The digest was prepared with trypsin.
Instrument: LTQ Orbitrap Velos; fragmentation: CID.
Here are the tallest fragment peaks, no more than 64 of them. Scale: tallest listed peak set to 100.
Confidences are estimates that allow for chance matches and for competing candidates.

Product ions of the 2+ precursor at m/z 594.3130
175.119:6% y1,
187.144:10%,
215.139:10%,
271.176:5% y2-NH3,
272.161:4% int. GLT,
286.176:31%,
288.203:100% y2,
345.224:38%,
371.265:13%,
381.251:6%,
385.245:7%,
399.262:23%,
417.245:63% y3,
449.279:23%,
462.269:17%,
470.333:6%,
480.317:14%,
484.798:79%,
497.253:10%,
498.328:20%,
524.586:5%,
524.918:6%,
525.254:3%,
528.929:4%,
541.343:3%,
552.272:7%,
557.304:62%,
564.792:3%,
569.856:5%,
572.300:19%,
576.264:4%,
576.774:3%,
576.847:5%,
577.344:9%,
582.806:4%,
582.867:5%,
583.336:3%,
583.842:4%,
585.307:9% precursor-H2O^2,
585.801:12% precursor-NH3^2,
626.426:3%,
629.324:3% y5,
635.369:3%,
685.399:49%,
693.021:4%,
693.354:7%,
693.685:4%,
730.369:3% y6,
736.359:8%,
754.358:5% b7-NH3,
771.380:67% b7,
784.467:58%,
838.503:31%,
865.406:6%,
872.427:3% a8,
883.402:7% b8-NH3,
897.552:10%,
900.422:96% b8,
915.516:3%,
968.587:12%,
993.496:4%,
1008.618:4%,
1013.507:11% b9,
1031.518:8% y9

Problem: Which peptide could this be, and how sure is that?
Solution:
1. RMGLTPDQ[+0.9840]IR 99%